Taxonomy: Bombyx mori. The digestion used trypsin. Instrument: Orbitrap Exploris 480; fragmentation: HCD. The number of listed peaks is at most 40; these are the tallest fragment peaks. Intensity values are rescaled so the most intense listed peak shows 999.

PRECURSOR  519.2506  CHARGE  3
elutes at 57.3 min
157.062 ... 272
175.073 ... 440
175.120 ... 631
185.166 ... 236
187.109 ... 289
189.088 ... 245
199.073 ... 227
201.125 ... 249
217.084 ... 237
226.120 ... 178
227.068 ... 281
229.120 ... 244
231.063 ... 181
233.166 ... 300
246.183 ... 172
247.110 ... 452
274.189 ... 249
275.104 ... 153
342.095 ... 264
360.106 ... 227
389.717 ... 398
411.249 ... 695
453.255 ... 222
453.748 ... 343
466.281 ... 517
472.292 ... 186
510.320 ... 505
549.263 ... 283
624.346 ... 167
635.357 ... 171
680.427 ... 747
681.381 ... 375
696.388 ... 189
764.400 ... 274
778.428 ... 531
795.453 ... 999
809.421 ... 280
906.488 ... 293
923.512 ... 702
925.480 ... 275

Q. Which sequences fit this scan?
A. SSEDDVQDGLVHVR - very high, 99%

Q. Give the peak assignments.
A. 157.06 is b2-H2O | 175.07 is b2 | 175.12 is y1 | 189.09 is int SE-CO | 199.07 is int SE-H2O | 217.08 is int SE | 231.06 is int DD | 274.19 is y2 | 342.10 is int EDD-H2O | 360.11 is int EDD | 389.72 is y7-NH3++ | 411.25 is y3 | 453.26 is y8-H2O++ | 453.75 is y8-NH3++ | 510.32 is y4 | 680.43 is y6 | 778.43 is y7-NH3 | 795.45 is y7 | 906.49 is y8-NH3 | 923.51 is y8

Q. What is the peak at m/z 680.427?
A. That's y6 at m/z 680.427, in other words the last 6 residues (GLVHVR), charge 1+.